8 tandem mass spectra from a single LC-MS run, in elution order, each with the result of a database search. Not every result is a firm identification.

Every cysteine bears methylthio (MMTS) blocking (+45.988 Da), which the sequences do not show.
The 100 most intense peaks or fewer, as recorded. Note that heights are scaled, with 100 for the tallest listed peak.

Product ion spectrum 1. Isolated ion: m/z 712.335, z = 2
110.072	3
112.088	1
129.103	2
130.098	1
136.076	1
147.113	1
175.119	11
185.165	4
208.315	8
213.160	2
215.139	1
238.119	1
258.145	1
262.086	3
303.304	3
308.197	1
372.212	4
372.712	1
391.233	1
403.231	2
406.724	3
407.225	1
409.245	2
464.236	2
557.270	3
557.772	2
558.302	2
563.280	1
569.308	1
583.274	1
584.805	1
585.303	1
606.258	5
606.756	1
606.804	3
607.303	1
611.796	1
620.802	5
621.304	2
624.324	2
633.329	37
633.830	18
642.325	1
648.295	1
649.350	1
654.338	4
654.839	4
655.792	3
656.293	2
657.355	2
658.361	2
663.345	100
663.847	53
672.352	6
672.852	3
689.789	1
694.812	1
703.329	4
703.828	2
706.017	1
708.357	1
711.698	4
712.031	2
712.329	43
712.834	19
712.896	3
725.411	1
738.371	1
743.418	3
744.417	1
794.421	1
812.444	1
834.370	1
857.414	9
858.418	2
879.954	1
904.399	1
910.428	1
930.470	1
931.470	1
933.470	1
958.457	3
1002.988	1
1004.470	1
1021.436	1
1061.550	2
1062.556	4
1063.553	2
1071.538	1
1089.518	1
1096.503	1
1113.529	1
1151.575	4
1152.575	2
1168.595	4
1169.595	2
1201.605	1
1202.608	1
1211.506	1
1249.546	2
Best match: IVGEDS(ph)PSRLDR, almost certain, 99%
Fragment ions: immonium R-NH3 = 112.088, y1 = 175.119, a2 = 185.165, b2 = 213.160, y6²⁺ = 372.212, y6²⁺ iso1 = 372.712, y3 = 403.231, y7-H3PO4²⁺ = 406.724, y7-H3PO4²⁺ iso1 = 407.225, y8-H3PO4²⁺ = 464.236, y10-H3PO4²⁺ = 557.270, y10-H3PO4²⁺ iso1 = 557.772, int. PSRLD = 569.308, b6-H3PO4 = 583.274, y10²⁺ = 606.258, y10²⁺ iso1 = 606.756, y11-H3PO4²⁺ = 606.804, y11-H3PO4²⁺ iso1 = 607.303, y11²⁺ = 655.792, y11²⁺ iso1 = 656.293, precursor-H3PO4²⁺ = 663.345, precursor-H3PO4²⁺ iso1 = 663.847, precursor-H2O²⁺ = 703.329, precursor-H2O²⁺ iso1 = 703.828, precursor²⁺ = 712.329, precursor²⁺ iso1 = 712.834, y6-H2O = 725.411, y6 = 743.418, y6 iso1 = 744.417, y7-H3PO4 = 812.444, b9 = 1021.436, y10-H3PO4 = 1113.529, b11-H3PO4 = 1151.575, b11-H3PO4 iso1 = 1152.575, y10 = 1211.506, b11 = 1249.546

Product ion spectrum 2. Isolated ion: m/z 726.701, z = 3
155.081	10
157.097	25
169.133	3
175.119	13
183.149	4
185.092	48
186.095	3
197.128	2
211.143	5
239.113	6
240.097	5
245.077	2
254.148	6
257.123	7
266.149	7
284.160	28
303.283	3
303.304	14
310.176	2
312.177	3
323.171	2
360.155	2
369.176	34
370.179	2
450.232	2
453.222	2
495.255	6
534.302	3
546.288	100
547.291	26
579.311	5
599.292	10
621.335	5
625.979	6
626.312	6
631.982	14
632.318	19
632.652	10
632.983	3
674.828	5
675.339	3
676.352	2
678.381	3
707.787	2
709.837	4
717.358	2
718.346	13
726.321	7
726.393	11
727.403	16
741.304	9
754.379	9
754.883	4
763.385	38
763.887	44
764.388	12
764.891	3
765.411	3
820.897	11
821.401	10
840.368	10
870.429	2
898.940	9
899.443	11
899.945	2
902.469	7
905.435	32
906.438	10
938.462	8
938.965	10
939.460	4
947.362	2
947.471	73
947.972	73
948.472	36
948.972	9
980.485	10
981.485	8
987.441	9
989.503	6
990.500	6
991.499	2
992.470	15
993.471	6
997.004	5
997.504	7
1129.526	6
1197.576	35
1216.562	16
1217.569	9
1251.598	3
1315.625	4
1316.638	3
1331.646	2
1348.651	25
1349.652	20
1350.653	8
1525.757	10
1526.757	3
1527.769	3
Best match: SPVPGVDPIVSHSPFDPHHR selected as M+1, almost certain, 99%
Fragment ions: int. PG = 155.081, a2 = 157.097, int. PV-CO = 169.133, y1 = 175.119, int. PI-CO = 183.149, b2 = 185.092, b2 iso1 = 186.095, int. PV = 197.128, int. PI = 211.143, int. VPG = 254.148, b3-H2O = 266.149, b3 = 284.160, y2 = 312.177, int. PFD = 360.155, int. PGVD = 369.176, int. PGVD iso1 = 370.179, y7²⁺ = 453.222, int. PIVSH = 534.302, y4 = 546.288, y4 iso1 = 547.291, int. PGVDPI = 579.311, int. PIVSHS = 621.335, y17³⁺ = 631.982, y17³⁺ iso1 = 632.318, y17³⁺ iso2 = 632.652, y17³⁺ iso3 = 632.983, b14-H2O²⁺ = 676.352, y13-H2O²⁺ = 754.379, y13-H2O²⁺ iso1 = 754.883, y13²⁺ = 763.385, y13²⁺ iso1 = 763.887, y13²⁺ iso2 = 764.388, y13²⁺ iso3 = 764.891, y14²⁺ = 820.897, y14²⁺ iso1 = 821.401, y15²⁺ = 870.429, y16²⁺ = 898.940, y16²⁺ iso1 = 899.443, y16²⁺ iso2 = 899.945, y7 = 905.435, y7 iso1 = 906.438, y17-H2O²⁺ = 938.462, y17-NH3²⁺ = 938.965, y17-NH3²⁺ iso1 = 939.460, y17²⁺ = 947.471, y17²⁺ iso1 = 947.972, y17²⁺ iso2 = 948.472, y17²⁺ iso3 = 948.972, y8 = 992.470, y8 iso1 = 993.471, y18²⁺ = 997.004, y18²⁺ iso1 = 997.504, y9 = 1129.526, y10 = 1216.562, y10 iso1 = 1217.569, y11 = 1315.625, y11 iso1 = 1316.638, y13 = 1525.757, y13 iso1 = 1526.757, y13 iso2 = 1527.769

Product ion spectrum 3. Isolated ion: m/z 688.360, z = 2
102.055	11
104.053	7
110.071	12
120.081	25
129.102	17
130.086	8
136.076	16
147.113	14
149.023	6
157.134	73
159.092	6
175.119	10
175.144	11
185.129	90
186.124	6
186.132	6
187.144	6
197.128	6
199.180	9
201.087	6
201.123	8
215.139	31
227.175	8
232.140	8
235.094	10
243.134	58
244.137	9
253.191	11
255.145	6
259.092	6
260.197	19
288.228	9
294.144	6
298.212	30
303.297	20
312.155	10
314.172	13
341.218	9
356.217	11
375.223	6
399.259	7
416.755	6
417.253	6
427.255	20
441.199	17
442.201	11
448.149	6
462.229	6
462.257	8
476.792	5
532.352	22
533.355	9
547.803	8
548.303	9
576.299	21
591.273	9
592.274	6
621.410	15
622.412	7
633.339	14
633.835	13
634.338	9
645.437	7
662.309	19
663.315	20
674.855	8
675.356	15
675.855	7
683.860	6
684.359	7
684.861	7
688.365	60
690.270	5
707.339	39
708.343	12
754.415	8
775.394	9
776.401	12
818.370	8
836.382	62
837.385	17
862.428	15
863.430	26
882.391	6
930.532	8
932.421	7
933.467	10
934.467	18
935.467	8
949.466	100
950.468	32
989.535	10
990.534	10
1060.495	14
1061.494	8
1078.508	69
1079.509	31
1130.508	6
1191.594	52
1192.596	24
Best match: ALLELEMNSDLK, almost certain, 99%
Fragment ions: immonium E = 102.055, immonium M = 104.053, y1-H2O = 129.102, y1-NH3 = 130.086, y1 = 147.113, a2 = 157.134, b2 = 185.129, b2 iso1 = 186.132, int. LL-CO = 199.180, int. LE-CO = 215.139, int. LL = 227.175, int. LE = 243.134, int. LE iso1 = 244.137, y2 = 260.197, b3 = 298.212, int. LLE = 356.217, y3 = 375.223, a4 = 399.259, b4 = 427.255, int. MNSD = 448.149, y4 = 462.257, y5 = 576.299, precursor²⁺ = 688.365, y6 = 707.339, y6 iso1 = 708.343, y7-H2O = 818.370, y7 = 836.382, y7 iso1 = 837.385, y8 = 949.466, y8 iso1 = 950.468, y9-H2O = 1060.495, y9-H2O iso1 = 1061.494, y9 = 1078.508, y9 iso1 = 1079.509, y10 = 1191.594, y10 iso1 = 1192.596

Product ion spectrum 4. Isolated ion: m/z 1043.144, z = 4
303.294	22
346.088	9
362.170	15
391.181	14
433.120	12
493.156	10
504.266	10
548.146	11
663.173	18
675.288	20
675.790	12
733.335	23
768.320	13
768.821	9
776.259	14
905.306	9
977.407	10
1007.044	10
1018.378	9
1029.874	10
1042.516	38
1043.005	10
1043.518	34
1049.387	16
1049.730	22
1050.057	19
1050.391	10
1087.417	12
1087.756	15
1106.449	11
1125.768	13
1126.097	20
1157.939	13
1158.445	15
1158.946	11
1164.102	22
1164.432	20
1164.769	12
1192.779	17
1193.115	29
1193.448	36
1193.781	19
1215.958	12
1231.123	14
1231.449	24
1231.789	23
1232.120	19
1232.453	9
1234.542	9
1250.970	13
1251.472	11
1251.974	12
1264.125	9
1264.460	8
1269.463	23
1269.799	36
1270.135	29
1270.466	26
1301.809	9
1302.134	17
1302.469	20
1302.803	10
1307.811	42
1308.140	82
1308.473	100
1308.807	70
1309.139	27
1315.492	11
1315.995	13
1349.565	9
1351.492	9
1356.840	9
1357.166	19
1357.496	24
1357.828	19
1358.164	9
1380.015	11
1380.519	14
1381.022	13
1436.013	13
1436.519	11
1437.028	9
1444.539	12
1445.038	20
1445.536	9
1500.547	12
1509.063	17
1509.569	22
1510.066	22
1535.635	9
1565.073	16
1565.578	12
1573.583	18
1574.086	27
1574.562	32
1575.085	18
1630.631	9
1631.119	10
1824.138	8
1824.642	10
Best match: VFDDDSDDIEEEEEADEKECEDADDKEEDNDIDEK selected as M+2, almost certain, 99%
Fragment ions: int. DDD = 346.088, b3 = 362.170, y3 = 391.181, int. DDDS = 433.120, int. FDDD = 493.156, y4 = 504.266, y11²⁺ = 675.288, y11²⁺ iso1 = 675.790, y6 = 733.335, y13²⁺ = 768.320, y13²⁺ iso1 = 768.821, y8 = 977.407, y26³⁺ = 1049.387, y26³⁺ iso1 = 1049.730, y26³⁺ iso2 = 1050.057, y26³⁺ iso3 = 1050.391, y9 = 1106.449, y19²⁺ = 1157.939, y19²⁺ iso1 = 1158.445, y19²⁺ iso2 = 1158.946, y30³⁺ = 1192.779, y30³⁺ iso1 = 1193.115, y30³⁺ iso2 = 1193.448, y30³⁺ iso3 = 1193.781, y31³⁺ = 1231.123, y31³⁺ iso1 = 1231.449, y31³⁺ iso2 = 1231.789, y31³⁺ iso3 = 1232.120, y10 = 1234.542, y21²⁺ = 1250.970, y21²⁺ iso1 = 1251.472, y21²⁺ iso2 = 1251.974, y32³⁺ = 1269.463, y32³⁺ iso1 = 1269.799, y32³⁺ iso2 = 1270.135, y32³⁺ iso3 = 1270.466, y33³⁺ = 1307.811, y33³⁺ iso1 = 1308.140, y33³⁺ iso2 = 1308.473, y33³⁺ iso3 = 1308.807, y22²⁺ = 1315.492, y22²⁺ iso1 = 1315.995, y11 = 1349.565, y34³⁺ = 1356.840, y34³⁺ iso1 = 1357.166, y34³⁺ iso2 = 1357.496, y34³⁺ iso3 = 1357.828, y23²⁺ = 1380.015, y23²⁺ iso1 = 1380.519, y23²⁺ iso2 = 1381.022, y24-NH3²⁺ = 1436.013, y24-NH3²⁺ iso1 = 1436.519, y24-NH3²⁺ iso2 = 1437.028, y24²⁺ = 1444.539, y24²⁺ iso1 = 1445.038, y24²⁺ iso2 = 1445.536, y25-NH3²⁺ = 1500.547, y25²⁺ = 1509.063, y25²⁺ iso1 = 1509.569, y25²⁺ iso2 = 1510.066, y13 = 1535.635, y26-NH3²⁺ = 1565.073, y26-NH3²⁺ iso1 = 1565.578, y26²⁺ = 1573.583, y26²⁺ iso1 = 1574.086

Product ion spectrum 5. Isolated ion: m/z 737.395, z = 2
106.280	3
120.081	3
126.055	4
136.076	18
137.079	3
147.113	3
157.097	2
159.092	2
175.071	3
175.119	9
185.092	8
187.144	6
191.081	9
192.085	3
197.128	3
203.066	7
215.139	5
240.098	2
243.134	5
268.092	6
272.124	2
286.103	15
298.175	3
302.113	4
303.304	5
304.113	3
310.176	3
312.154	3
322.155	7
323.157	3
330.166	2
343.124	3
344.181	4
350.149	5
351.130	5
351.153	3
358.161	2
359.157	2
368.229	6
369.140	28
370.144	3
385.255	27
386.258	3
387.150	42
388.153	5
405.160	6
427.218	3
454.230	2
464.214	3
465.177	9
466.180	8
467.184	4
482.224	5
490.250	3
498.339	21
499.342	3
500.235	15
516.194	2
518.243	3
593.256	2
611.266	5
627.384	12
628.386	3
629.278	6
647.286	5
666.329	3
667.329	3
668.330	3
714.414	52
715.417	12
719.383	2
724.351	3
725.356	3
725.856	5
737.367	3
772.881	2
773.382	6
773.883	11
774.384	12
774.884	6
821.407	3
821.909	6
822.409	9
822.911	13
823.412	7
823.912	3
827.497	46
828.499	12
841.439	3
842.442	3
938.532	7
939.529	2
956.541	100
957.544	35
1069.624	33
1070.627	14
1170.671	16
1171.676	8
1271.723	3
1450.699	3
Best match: DSTTIEISELPIR, almost certain, 99%
Fragment ions: a2 = 175.071, y1 = 175.119, int. TI-CO = 187.144, int. TI-H2O = 197.128, b2 = 203.066, int. TI = 215.139, int. IE = 243.134, b3-H2O = 286.103, b3 = 304.113, int. EIS-H2O = 312.154, int. EIS = 330.166, int. TIE = 344.181, y3-NH3 = 368.229, y3 = 385.255, y3 iso1 = 386.258, b4-H2O = 387.150, b4-H2O iso1 = 388.153, b4 = 405.160, int. SELP = 427.218, a5 = 490.250, y4 = 498.339, y4 iso1 = 499.342, b5-H2O = 500.235, b5 = 518.243, y5 = 627.384, y5 iso1 = 628.386, b6-H2O = 629.278, b6 = 647.286, y6 = 714.414, y6 iso1 = 715.417, y7 = 827.497, y7 iso1 = 828.499, y8-H2O = 938.532, y8-H2O iso1 = 939.529, y8 = 956.541, y8 iso1 = 957.544, y9 = 1069.624, y9 iso1 = 1070.627, y10 = 1170.671, y10 iso1 = 1171.676, y11 = 1271.723

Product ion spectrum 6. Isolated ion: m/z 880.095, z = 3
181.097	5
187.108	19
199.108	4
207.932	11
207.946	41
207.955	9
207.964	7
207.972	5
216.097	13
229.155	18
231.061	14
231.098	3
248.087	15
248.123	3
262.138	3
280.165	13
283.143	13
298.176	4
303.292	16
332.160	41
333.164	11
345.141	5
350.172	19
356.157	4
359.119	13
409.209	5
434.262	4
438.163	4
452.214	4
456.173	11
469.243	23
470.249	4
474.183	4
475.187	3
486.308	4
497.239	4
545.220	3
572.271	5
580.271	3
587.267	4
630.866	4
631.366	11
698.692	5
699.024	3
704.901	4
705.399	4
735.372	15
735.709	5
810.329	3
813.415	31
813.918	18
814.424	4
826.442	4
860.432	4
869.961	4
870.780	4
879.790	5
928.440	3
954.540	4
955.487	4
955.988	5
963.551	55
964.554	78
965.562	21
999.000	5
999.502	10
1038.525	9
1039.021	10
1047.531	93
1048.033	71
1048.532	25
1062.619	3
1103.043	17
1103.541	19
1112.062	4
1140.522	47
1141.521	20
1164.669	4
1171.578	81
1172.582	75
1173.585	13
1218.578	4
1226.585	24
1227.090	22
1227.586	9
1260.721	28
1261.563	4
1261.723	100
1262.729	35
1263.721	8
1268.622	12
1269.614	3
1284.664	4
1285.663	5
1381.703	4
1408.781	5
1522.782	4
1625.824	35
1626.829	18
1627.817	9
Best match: SVNDQ(deam)PSGNLPFLKPDDIQYFDK, more likely than not, 65% or SVN(deam)DQPSGNLPFLKPDDIQYFDK, less likely, 30%
Fragment ions, assuming the first: b2 = 187.108, y2 = 262.138, b3-H2O = 283.143, int. PSGN = 356.157, int. NDQ(deam) = 359.119, y3 = 409.209, int. NDQ(deam)P = 456.173, int. PSGNL = 469.243, int. PSGNL iso1 = 470.249, int. PFLK = 486.308, b5 = 545.220, y4 = 572.271, y6 = 813.415, y6 iso1 = 814.424, y14²⁺ = 869.961, y7 = 928.440, y16²⁺ = 955.487, y16²⁺ iso1 = 955.988, y17²⁺ = 999.000, y17²⁺ iso1 = 999.502, y18-H2O²⁺ = 1038.525, y18-H2O²⁺ iso1 = 1039.021, y18²⁺ = 1047.531, y18²⁺ iso1 = 1048.033, y18²⁺ iso2 = 1048.532, y19-H2O²⁺ = 1103.043, y19-H2O²⁺ iso1 = 1103.541, y19²⁺ = 1112.062, y9 = 1140.522, y9 iso1 = 1141.521, y21²⁺ = 1226.585, y21²⁺ iso1 = 1227.090, y21²⁺ iso2 = 1227.586, y10 = 1268.622, y11 = 1381.703, y13 = 1625.824, y13 iso1 = 1626.829

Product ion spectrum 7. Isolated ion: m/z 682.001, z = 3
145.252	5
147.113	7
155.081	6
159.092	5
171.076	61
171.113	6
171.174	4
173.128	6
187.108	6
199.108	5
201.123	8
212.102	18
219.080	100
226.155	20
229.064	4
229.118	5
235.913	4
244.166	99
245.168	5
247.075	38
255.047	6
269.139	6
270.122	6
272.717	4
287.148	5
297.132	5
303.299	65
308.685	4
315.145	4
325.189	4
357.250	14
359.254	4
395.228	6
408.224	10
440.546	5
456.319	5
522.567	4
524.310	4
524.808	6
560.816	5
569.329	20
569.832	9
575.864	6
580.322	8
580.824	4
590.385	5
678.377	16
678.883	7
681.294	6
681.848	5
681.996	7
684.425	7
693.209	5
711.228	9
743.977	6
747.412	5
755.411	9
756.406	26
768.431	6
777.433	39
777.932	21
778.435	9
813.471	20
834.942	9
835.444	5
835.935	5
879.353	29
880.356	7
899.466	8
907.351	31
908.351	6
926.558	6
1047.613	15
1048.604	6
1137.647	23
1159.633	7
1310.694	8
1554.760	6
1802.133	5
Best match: DMEDPTPVPNIEEVVLPK plus a sodium ion in place of a proton (+21.982 Da), site not determined, highly likely, 90%
Fragment ions: y1 = 147.113, int. PT-CO = 171.113, int. PT = 199.108, int. EV-CO = 201.123, int. PN = 212.102, a2 = 219.080, y2-H2O = 226.155, b2-H2O = 229.064, int. EV = 229.118, y2 = 244.166, y2 iso1 = 245.168, b2 = 247.075, int. PNI = 325.189, y3 = 357.250, int. PTPV = 395.228, int. PVPN = 408.224, y4 = 456.319, y10-NH3²⁺ = 560.816, y10²⁺ = 569.329, y10²⁺ iso1 = 569.832, y6 = 684.425, b6 = 711.228, y7 = 813.471, y15²⁺ = 834.942, y15²⁺ iso1 = 835.444, a8 = 879.353, a8 iso1 = 880.356, y16²⁺ = 899.466, b8 = 907.351, b8 iso1 = 908.351, y8 = 926.558, y10 = 1137.647

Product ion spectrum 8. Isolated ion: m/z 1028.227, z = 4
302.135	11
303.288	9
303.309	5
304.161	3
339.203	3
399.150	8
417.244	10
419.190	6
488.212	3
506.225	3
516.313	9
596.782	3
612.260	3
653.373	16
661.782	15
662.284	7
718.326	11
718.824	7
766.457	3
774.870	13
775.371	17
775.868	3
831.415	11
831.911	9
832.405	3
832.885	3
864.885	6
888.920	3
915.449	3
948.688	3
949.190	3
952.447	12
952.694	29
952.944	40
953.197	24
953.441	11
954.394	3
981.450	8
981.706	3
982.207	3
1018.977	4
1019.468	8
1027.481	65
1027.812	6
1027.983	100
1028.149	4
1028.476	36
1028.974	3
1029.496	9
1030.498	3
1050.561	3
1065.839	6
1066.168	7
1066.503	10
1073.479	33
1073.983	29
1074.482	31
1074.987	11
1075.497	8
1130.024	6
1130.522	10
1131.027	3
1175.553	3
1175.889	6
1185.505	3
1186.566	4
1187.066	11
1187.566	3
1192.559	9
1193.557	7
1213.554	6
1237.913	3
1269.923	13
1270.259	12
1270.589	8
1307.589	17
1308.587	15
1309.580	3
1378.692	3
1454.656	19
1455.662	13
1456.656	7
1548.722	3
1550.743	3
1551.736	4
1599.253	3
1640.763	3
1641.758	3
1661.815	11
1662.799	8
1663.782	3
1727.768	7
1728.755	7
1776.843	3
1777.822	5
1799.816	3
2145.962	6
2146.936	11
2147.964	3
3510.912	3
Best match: SVDPGEDNVTEQTNHIIIPSYASWFDYNCIHVIER selected as M+2, more likely than not, 75% or SVDPGEDN(deam)VTEQTNHIIIPSYASWFDYNCIHVIER selected as M+1, less likely, 10% or SVDPGEDNVTEQTN(deam)HIIIPSYASWFDYNCIHVIER selected as M+1, less likely, 10%
Fragment ions, assuming the first: b3 = 302.135, y2 = 304.161, int. DPGE = 399.150, y3 = 417.244, int. PSYA = 419.190, int. PSYAS = 506.225, y4 = 516.313, y9²⁺ = 596.782, int. PGEDNV = 612.260, y5 = 653.373, y6 = 766.457, y7 = 915.449, y32⁴⁺ = 952.447, y32⁴⁺ iso1 = 952.694, y32⁴⁺ iso2 = 952.944, y32⁴⁺ iso3 = 953.197, y26³⁺ = 1065.839, y26³⁺ iso1 = 1066.168, y26³⁺ iso2 = 1066.503, y17²⁺ = 1073.479, y17²⁺ iso1 = 1073.983, y17²⁺ iso2 = 1074.482, y17²⁺ iso3 = 1074.987, y18²⁺ = 1130.024, y18²⁺ iso1 = 1130.522, y18²⁺ iso2 = 1131.027, y19²⁺ = 1186.566, y19²⁺ iso1 = 1187.066, y19²⁺ iso2 = 1187.566, y9 = 1192.559, y9 iso1 = 1193.557, y10 = 1307.589, y10 iso1 = 1308.587, y10 iso2 = 1309.580, y11 = 1454.656, y11 iso1 = 1455.662, y11 iso2 = 1456.656, y13 = 1727.768, y17 = 2145.962

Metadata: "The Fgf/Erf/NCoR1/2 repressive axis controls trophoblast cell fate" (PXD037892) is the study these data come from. Material from Mus musculus was analysed. Sample details: strain: TSGFP trophoblast stem cell line; material: trophoblast stem cells; genotype: Tbl1x-3xFlag overexpression; treatment: PD0325901; dose: 3 µM; extract: anti-FLAG co-immunoprecipitation of nuclear extract, on-bead digest; method: Q Exactive HF. Enzyme used for proteolysis: trypsin. How were the ions fragmented? By HCD.